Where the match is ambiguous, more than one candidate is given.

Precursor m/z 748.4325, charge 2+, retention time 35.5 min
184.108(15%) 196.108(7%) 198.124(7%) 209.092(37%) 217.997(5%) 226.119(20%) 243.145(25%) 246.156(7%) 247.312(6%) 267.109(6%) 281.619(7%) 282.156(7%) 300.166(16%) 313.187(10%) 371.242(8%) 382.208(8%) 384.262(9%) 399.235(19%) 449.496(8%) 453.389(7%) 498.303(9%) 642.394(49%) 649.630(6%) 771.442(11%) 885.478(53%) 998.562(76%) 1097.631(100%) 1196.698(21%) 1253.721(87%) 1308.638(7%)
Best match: NKGVVLNEPSIVAR (confidence 0.99)
Molecular formula: C65H114N20O20
Monoisotopic mass: 1494.8518 Da
Bonds covered: 8 of 13
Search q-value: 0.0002
Protein match: Cell shape-determining protein MreB (mreB-1, Q8KEY5)
Residues the ladder does not order: N1-K2, P9-V12, A13-R14
Ion assignments: 226.119 = b2-17 | 243.145 = b2 | 246.156 = y2 | 282.156 = b3-18 | 300.166 = b3 | 371.242 = a4 | 382.208 = b4-17 | 384.262 = KGVV internal | 399.235 = b4 | 498.303 = b5 | 642.394 = y6 | 771.442 = y7 | 885.478 = y8 | 998.562 = y9 | 1097.631 = y10 | 1196.698 = y11 | 1253.721 = y12

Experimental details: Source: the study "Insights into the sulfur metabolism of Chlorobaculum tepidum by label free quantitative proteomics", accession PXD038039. The sample analysed here came from Chlorobaculum tepidum TLS. Enzymatic digestion was performed using trypsin. The experiment used HCD for fragmentation.